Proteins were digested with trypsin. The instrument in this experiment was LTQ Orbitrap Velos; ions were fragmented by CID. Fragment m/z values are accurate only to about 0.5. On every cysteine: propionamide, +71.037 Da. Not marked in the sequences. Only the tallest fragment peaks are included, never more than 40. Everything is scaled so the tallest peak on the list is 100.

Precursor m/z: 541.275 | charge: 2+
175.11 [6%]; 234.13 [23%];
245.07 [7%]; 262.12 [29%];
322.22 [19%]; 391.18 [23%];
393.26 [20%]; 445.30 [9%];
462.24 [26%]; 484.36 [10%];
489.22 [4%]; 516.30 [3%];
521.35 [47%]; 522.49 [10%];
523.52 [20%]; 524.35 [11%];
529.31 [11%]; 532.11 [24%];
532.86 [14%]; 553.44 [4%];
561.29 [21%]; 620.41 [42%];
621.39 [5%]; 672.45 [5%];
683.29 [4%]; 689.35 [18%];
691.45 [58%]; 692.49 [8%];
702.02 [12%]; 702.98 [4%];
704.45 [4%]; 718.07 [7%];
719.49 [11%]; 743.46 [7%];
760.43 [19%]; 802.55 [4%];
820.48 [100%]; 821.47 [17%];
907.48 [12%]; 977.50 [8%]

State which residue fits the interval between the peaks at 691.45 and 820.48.
The gap equals 129.03 and corresponds to glutamate (E), which has a residue mass of 129.04.

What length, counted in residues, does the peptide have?
Length: 9 residues.

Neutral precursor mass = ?
1080.535 Da, which is the difference m/z − 1.00728 multiplied by 2.

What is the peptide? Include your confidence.
NFEAVQAFR
Est. probability: 0.99

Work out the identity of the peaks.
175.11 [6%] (y1); 234.13 [23%] (a2);
245.07 [7%] (b2-NH3); 262.12 [29%] (b2);
322.22 [19%] (y2); 391.18 [23%] (b3);
393.26 [20%] (y3); 445.30 [9%] (b4-NH3);
462.24 [26%] (b4); 484.36 [10%] (y8^2);
489.22 [4%] (?); 516.30 [3%] (?);
521.35 [47%] (y4); 522.49 [10%] (y4+i);
523.52 [20%] (?); 524.35 [11%] (?);
529.31 [11%] (?); 532.11 [24%] (parent-H2O^2);
532.86 [14%] (?); 553.44 [4%] (?);
561.29 [21%] (b5); 620.41 [42%] (y5);
621.39 [5%] (y5+i); 672.45 [5%] (b6-NH3);
683.29 [4%] (?); 689.35 [18%] (b6);
691.45 [58%] (y6); 692.49 [8%] (y6+i);
702.02 [12%] (?); 702.98 [4%] (?);
704.45 [4%] (?); 718.07 [7%] (?);
719.49 [11%] (?); 743.46 [7%] (b7-NH3);
760.43 [19%] (b7); 802.55 [4%] (y7-H2O);
820.48 [100%] (y7); 821.47 [17%] (y7+i);
907.48 [12%] (b8); 977.50 [8%] (?)

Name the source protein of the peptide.
Pyruvate:ferredoxin oxidoreductase (pfo, Q183B6), residues 196 to 204.

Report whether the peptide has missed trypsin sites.
None.

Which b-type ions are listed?
b2, b3, b4, b5, b6, b7 and b8.

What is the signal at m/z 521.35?
Ion y4 is the peak at m/z 521.35: the last 4 residues (QAFR), charge 1+.